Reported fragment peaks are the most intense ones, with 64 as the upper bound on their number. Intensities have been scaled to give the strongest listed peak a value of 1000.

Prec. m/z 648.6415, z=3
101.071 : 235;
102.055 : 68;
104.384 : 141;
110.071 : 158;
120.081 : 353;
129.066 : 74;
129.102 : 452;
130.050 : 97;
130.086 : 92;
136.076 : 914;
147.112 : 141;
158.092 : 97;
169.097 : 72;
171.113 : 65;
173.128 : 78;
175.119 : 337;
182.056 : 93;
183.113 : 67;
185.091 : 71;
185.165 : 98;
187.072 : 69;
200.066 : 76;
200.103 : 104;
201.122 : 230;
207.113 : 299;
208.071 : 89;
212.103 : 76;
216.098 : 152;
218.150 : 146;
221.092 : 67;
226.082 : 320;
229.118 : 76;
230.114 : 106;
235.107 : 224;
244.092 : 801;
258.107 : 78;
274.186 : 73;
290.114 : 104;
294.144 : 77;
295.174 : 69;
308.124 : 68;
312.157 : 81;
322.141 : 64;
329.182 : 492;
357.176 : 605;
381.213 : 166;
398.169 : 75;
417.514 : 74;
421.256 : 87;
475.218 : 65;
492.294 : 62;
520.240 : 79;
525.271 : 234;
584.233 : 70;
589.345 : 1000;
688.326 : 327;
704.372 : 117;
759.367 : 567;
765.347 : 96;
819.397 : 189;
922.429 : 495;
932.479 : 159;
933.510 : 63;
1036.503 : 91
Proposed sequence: YAEGYTQAQLDDPAFVR, probability 99%
Modified residues: none | Molecular formula: C87H126N22O29 | Calculated monoisotopic mass: 1942.9061 Da | Backbone bonds with an ion: 10 of 16 | From protein: Lysine--tRNA ligase (lysS, Q7WK46) | Position in protein: 333-349 | Protein's organism: Bordetella bronchiseptica | Measured neutral mass: 1942.903 Da
Fragment matches:
101.071 : 235 <imm Q>;
102.055 : 68 <imm E>;
104.384 : 141 <unassigned>;
110.071 : 158 <unassigned>;
120.081 : 353 <imm F>;
129.066 : 74 <unassigned>;
129.102 : 452 <unassigned>;
130.050 : 97 <unassigned>;
130.086 : 92 <unassigned>;
136.076 : 914 <imm Y>;
147.112 : 141 <unassigned>;
158.092 : 97 <y1-NH3>;
169.097 : 72 <unassigned>;
171.113 : 65 <unassigned>;
173.128 : 78 <unassigned>;
175.119 : 337 <y1>;
182.056 : 93 <unassigned>;
183.113 : 67 <unassigned>;
185.091 : 71 <unassigned>;
185.165 : 98 <unassigned>;
187.072 : 69 <unassigned>;
200.066 : 76 <unassigned>;
200.103 : 104 <unassigned>;
201.122 : 230 <unassigned>;
207.113 : 299 <a2>;
208.071 : 89 <unassigned>;
212.103 : 76 <unassigned>;
216.098 : 152 <unassigned>;
218.150 : 146 <unassigned>;
221.092 : 67 <unassigned>;
226.082 : 320 <unassigned>;
229.118 : 76 <unassigned>;
230.114 : 106 <unassigned>;
235.107 : 224 <b2>;
244.092 : 801 <unassigned>;
258.107 : 78 <int AEG>;
274.186 : 73 <y2>;
290.114 : 104 <unassigned>;
294.144 : 77 <unassigned>;
295.174 : 69 <y5++>;
308.124 : 68 <unassigned>;
312.157 : 81 <unassigned>;
322.141 : 64 <int GYT>;
329.182 : 492 <unassigned>;
357.176 : 605 <int QLD>;
381.213 : 166 <unassigned>;
398.169 : 75 <unassigned>;
417.514 : 74 <unassigned>;
421.256 : 87 <y3>;
475.218 : 65 <unassigned>;
492.294 : 62 <y4>;
520.240 : 79 <unassigned>;
525.271 : 234 <unassigned>;
584.233 : 70 <b5>;
589.345 : 1000 <y5>;
688.326 : 327 <unassigned>;
704.372 : 117 <y6>;
759.367 : 567 <unassigned>;
765.347 : 96 <unassigned>;
819.397 : 189 <y7>;
922.429 : 495 <unassigned>;
932.479 : 159 <y8>;
933.510 : 63 <unassigned>;
1036.503 : 91 <unassigned>

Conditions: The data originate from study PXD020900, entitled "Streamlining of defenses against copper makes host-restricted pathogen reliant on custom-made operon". This one is from Bordetella bronchiseptica. Sample conditions: material: cells; medium: Stainer-Scholte medium. The digest was prepared with trypsin. Spectrometer: Q Exactive.